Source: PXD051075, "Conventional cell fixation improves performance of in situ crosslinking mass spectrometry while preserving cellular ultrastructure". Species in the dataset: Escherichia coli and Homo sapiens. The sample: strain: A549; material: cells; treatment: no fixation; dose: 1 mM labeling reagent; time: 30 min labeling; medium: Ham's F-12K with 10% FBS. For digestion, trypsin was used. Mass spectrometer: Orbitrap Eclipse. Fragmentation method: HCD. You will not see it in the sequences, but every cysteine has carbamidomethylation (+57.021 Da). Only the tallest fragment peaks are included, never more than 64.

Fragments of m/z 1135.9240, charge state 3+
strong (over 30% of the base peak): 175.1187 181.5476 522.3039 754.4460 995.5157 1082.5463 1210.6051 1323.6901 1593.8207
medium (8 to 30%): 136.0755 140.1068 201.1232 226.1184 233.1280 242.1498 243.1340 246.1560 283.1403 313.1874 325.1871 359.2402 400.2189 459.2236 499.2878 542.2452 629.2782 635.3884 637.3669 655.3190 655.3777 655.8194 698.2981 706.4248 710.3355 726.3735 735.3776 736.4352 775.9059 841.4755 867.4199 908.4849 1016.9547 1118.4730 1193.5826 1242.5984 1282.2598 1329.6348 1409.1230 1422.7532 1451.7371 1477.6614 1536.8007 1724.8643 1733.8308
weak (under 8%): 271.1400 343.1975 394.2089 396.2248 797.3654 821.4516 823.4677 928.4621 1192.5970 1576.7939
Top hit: AALSAGK(+56.03)VSPETVDSVIMGNVLQSSSDAIYLAR, 90%
Modified residues: propionylation on K7
Chemical formula: C147H245N39O51S
Calculated monoisotopic mass: 3404.7497 Da
Precursor error: +0.1 ppm
Backbone bonds with an ion: 21 of 32
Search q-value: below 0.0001
From protein: 3-ketoacyl-CoA thiolase, mitochondrial (ACAA2, P42765)
Protein positions: 39-71
Order not shown by the fragments: A1-S4, A5-K7, P10-S15, V16-I17
Fragment matches:
- y12, 1323.6901
- y10, 1082.5463
- y4, 522.3039
- y11, 1210.6051
- b8, 754.4460
- y9, 995.5157
- y15, 1593.8207
- y1, 175.1187
- y6, 706.4248
- y3, 359.2402
- y8, 908.4849
- b7, 655.3777
- y2, 246.1560
- y16, 1724.8643
- b9, 841.4755
- y11-NH3, 1193.5826
- internal PETVDS, 629.2782
- internal LS, 201.1232
- internal PETVD, 542.2452
- b8-H2O, 736.4352
- b4-H2O, 325.1871
- b15-H2O, 1451.7371
- y13, 1422.7532
- b7-H2O, 637.3669
- y14, 1536.8007
- b15++, 735.3776
- imm. Y, 136.0755
- internal SAGK(+56.03), 400.2189
- internal GK(+56.03), 242.1498
- b16-H2O++, 775.9059
- y5, 635.3884
- b15-H2O++, 726.3735
- internal AGK(+56.03), 313.1874
- b4, 343.1975
- y15-NH3, 1576.7939
- b9-H2O, 823.4677
- y11-H2O, 1192.5970
- y7, 821.4516
- b5-H2O, 396.2248
- internal GNV, 271.1400